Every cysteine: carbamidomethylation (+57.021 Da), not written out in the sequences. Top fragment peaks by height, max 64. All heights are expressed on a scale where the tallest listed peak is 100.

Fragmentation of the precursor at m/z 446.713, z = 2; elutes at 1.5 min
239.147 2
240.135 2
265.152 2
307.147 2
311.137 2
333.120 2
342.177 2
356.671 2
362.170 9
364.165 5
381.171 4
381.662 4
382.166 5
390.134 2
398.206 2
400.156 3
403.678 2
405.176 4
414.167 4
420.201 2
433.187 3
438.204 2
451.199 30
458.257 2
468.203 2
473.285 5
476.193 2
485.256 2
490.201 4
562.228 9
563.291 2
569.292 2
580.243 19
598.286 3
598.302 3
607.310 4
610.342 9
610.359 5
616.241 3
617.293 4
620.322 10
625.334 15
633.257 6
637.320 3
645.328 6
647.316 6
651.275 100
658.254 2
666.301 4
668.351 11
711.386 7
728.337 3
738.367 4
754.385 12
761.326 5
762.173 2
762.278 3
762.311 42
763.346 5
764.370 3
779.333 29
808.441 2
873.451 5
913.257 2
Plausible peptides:
* LQAESGCK: secure
Mods: only the fixed ones | Molecular formula: C35H61N11O14S | Theoretical neutral mass: 891.4120 Da | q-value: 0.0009 | Measured neutral mass: 891.411 Da | Stretches of unproven order: C7-K8
Interpreted peaks:
307.15  y2
364.17  y3
381.17  y7-H2O^2
381.66  y7-NH3^2
433.19  y4-H2O
438.20  parent-NH3^2
451.20  y4
562.23  y5-H2O
580.24  y5
633.26  y6-H2O
651.28  y6
761.33  y7-H2O
762.31  y7-NH3
779.33  y7

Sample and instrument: Biological source: Adineta vaga. Conditions of this sample: material: whole animal soluble protein extract. Digestion of the proteins employed trypsin. Instrument for these spectra: timsTOF Pro.